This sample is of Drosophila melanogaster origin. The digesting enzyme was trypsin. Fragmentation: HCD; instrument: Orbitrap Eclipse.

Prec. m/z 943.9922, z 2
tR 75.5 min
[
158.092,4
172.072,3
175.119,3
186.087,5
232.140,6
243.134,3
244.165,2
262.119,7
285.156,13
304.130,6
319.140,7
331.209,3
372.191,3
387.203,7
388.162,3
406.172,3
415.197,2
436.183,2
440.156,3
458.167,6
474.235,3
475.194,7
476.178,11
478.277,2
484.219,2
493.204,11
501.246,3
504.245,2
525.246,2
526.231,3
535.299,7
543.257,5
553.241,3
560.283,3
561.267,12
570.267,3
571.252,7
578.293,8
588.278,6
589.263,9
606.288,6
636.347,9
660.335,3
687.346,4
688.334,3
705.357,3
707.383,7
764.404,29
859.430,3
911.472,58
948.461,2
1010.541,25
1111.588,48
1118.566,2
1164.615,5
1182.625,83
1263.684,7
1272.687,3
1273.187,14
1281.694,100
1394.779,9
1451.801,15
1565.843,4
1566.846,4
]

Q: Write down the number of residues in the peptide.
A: It has 19 residues.

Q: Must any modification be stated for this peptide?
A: No.

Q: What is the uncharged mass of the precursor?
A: Multiplying (m/z − 1.00728) by 2 gives a neutral mass of 1885.970 Da.

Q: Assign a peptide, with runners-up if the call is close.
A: {"SSFNGIVATVFGATGFVGR": "99%"}

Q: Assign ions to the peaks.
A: [(158.092, "y1-NH3"), (172.072, "NG internal"), (175.119, "y1"), (232.140, "y2"), (262.119, "FN internal"), (285.156, "NGI internal"), (304.130, "b3-H2O"), (319.140, "FNG internal"), (331.209, "y3"), (406.172, "SFNG internal"), (436.183, "b4"), (475.194, "b5-H2O"), (476.178, "b5-NH3"), (478.277, "y4"), (493.204, "b5"), (535.299, "y5"), (578.293, "a6"), (588.278, "b6-H2O"), (589.263, "b6-NH3"), (606.288, "b6"), (636.347, "y6"), (687.346, "b7-H2O"), (688.334, "b7-NH3"), (705.357, "b7"), (707.383, "y7"), (764.404, "y8"), (859.430, "b9-H2O"), (911.472, "y9"), (1010.541, "y10"), (1111.588, "y11"), (1164.615, "y12-H2O"), (1182.625, "y12"), (1263.684, "y13-H2O"), (1281.694, "y13"), (1394.779, "y14"), (1451.801, "y15"), (1565.843, "y16"), (1566.846, "y16 isotope")]

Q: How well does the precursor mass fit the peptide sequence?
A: Calculation gives m/z 943.9916, hence an error of +0.6 ppm.